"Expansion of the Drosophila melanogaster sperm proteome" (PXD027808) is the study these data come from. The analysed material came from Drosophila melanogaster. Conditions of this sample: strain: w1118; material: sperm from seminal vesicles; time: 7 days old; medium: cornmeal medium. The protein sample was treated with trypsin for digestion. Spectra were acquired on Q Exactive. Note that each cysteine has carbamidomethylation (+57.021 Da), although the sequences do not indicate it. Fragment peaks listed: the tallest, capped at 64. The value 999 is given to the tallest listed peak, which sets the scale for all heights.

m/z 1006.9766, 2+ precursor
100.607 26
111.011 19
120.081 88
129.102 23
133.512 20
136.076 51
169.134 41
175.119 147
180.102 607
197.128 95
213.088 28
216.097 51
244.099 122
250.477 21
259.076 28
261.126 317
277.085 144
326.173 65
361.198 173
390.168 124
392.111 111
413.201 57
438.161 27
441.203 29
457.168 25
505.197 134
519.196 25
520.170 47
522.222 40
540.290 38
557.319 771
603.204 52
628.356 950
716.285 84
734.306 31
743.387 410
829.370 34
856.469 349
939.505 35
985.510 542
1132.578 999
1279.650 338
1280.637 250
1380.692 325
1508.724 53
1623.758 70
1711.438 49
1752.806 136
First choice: IM[+15.9949]EDQTFFELDAPVWR
P(correct): 0.99
Calculated mass: 2011.9350 Da; Precursor error: +1.8 ppm; Protein: Pyruvate dehydrogenase E1 component subunit beta, mitochondrial (Pdhb, Q7K5K3); Protein positions: 305-320
Ions assigned:
- 1132.578: y9
- 628.356: y5
- 557.319: y4
- 985.510: y8
- 743.387: y6
- 856.469: y7
- 1279.650: y10
- 1380.692: y11
- 261.126: b2
- 361.198: y2
- 175.119: y1
- 277.085: M[+15.9949]E internal
- 1752.806: y14
- 505.197: b4
- 390.168: b3
- 392.111: M[+15.9949]ED internal
- 197.128: b2-CH4SO
- 120.081: Imm-F
- 716.285: b6-H2O
- 326.173: b3-CH4SO
- 520.170: M[+15.9949]EDQ internal
- 540.290: y4-NH3
- 734.306: b6
- 259.076: M[+15.9949]E-H2O internal